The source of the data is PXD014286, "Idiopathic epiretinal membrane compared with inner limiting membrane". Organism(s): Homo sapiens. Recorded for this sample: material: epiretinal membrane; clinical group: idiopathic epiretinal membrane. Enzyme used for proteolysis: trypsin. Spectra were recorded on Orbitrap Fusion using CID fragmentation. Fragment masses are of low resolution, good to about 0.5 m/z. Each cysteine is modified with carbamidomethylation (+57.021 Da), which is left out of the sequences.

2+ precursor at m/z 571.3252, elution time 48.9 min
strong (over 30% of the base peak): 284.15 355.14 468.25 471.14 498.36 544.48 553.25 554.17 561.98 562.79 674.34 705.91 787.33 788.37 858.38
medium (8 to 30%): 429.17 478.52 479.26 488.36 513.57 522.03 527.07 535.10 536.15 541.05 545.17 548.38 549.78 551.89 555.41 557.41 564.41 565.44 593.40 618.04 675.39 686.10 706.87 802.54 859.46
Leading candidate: IQVFWIAPPA
Estimated confidence: 0.60
Could also be: other (0.40)
Precursor neutral mass: 1140.636 Da
Peak identities:
284.15,y(3)
355.14,y(4)
468.25,y(5)
471.14,b(4)-NH3
488.36,b(4)
561.98,precursor-H2O++
674.34,b(5)
675.39,b(5) iso1
787.33,b(6)
788.37,b(6) iso1
858.38,b(7)
859.46,b(7) iso1